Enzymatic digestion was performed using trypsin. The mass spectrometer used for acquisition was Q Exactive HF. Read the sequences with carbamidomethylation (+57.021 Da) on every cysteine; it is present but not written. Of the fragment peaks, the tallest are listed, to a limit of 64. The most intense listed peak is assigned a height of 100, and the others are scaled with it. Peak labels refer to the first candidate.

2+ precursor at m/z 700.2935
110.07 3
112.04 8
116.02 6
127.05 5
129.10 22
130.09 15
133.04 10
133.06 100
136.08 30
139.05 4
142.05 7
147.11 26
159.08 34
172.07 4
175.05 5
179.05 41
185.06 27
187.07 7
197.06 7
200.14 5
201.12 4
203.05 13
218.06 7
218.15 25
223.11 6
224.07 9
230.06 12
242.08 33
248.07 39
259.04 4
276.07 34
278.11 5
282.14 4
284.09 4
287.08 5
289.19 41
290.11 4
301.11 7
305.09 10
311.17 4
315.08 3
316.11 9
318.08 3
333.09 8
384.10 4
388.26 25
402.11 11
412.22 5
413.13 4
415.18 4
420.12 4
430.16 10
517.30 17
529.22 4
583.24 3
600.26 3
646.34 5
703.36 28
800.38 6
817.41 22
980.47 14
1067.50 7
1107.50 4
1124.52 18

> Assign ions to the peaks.
129.10 y1-H2O | 130.09 y1-NH3 | 133.04 Imm-C(cam) | 136.08 Imm-Y | 147.11 y1 | 159.08 int GE-CO | 172.07 int NG | 187.07 int GE | 200.14 y2-H2O | 201.12 y2-NH3 | 218.06 int CG | 218.15 y2 | 248.07 a2 | 259.04 b2-NH3 | 276.07 b2 | 278.11 int YN | 289.19 y3 | 301.11 int NGE | 305.09 a3 | 315.08 b3-H2O | 316.11 int GEE | 333.09 b3 | 388.26 y4 | 402.11 b4-H2O | 415.18 int GEEV | 420.12 b4 | 430.16 int NGEE | 517.30 y5 | 646.34 y6 | 703.36 y7 | 800.38 y8-NH3 | 817.41 y8 | 980.47 y9 | 1067.50 y10 | 1107.50 y11-NH3 | 1124.52 y11

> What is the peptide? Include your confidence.
1. N(deam)CGSYNGEEVAAK (99%)